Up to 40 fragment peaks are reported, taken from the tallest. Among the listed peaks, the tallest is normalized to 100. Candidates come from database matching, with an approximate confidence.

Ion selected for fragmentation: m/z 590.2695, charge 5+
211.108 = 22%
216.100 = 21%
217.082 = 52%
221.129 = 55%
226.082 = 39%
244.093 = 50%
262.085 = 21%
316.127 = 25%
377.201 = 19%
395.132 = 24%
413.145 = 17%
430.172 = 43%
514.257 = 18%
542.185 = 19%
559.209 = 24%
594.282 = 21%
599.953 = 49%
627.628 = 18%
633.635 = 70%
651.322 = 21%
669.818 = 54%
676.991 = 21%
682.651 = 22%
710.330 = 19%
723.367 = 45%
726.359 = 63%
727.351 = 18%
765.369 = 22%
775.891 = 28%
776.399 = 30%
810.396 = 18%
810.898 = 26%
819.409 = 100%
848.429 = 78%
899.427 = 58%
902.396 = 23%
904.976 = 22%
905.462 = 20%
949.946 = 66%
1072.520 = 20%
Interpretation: (ac)-SNWEAGNTFTC(cam)SVLHEGLHNHHTEK (confidence 0.90)
Mods: acetylation on the N-terminus and carbamidomethylation on C11; Precursor error: +0.3 ppm; Share of listed intensity explained: 68%; Observed mass: 2946.311 Da; Residues whose order the peaks leave open: S1-N2, A5-T8, H15-E16, G17-H19, T23-K25
Explained peaks:
y14++: 819.409
y16+++: 633.635
y16++: 949.946
y12++: 726.359
y15++: 899.427
y11++: 669.818
b2+: 244.093
y15+++: 599.953
b3+: 430.172
b2-H2O+: 226.082
y13++ isotope: 776.399
y13++: 775.891
y14-NH3++: 810.898
int(WE): 316.127
b4+: 559.209
y17+++: 682.651
y6+: 765.369
a2+: 216.100
int(TC(cam)): 262.085
y5+: 651.322
y9+: 1072.520
b4-NH3+: 542.185
y3+: 377.201
y4+: 514.257
y14-H2O++: 810.396
b3-NH3+: 413.145

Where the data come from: The sample was sourced from Mus musculus. Proteins were subjected to digestion with trypsin. Spectra were recorded on Q Exactive HF using HCD fragmentation.